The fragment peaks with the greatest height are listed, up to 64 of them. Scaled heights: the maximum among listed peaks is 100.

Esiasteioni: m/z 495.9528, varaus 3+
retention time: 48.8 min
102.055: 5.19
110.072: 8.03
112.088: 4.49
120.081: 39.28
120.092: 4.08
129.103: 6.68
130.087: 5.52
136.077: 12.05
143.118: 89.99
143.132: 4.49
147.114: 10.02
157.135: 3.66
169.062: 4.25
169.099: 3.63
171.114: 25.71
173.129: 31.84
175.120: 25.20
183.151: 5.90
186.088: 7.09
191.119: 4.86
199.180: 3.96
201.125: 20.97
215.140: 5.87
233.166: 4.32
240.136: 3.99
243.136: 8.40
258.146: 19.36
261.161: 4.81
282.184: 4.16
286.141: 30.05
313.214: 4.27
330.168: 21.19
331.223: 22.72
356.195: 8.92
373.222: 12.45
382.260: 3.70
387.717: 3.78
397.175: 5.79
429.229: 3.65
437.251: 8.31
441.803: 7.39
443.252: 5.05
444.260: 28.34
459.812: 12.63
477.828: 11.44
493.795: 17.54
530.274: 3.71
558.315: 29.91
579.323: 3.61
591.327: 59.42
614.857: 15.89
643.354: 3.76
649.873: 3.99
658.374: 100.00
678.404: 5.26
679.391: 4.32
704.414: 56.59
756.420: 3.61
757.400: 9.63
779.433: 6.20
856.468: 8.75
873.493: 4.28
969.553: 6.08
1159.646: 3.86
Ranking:
1. AVSLEIVNITDRR, probability 99%
Modified residues: none; Calculated mass: 1484.8311 Da; Matched intensity: 56%; Species: Saccharomyces cerevisiae; Order not fixed by the main ion series: A1-V2, N8-D11
Annotation:
102.055	imm(E)
112.088	imm(R-17)
143.118	a2
171.114	b2
173.129	int(SL-28)
175.120	y1
201.125	int(SL)
215.140	int(IT)
240.136	b3-18
243.136	int(LE)
258.146	b3
313.214	y2-18
330.168	int(SLE)
331.223	y2
387.717	y6^2
437.251	y7^2
443.252	int(SLEI)
493.795	y8^2
530.274	y4-17
558.315	y9^2
614.857	y10^2
643.354	y5-17
658.374	y11^2
756.420	y6-18
757.400	y6-17
856.468	y7-17
873.493	y7
969.553	y8-17

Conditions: Biological source: Saccharomyces cerevisiae. The study screens AMPylated (and phosphorylated) proteins in yeast mitochondria from wild-type cells and cells lacking the SelO-family AMPylase Fmp40. Percoll-purified mitochondria from both strains were analysed label-free, alongside Trx3-myc pull-downs from both backgrounds. A role for Atp16 serine 29 modification in ATP synthase coupling was then tested with point mutants. Experimental condition: material: mitochondria; genotype: fmp40 deletion; method: Orbitrap Exploris 480, DDA positive mode. Proteolytic enzyme: trypsin. Ions fragmented via HCD.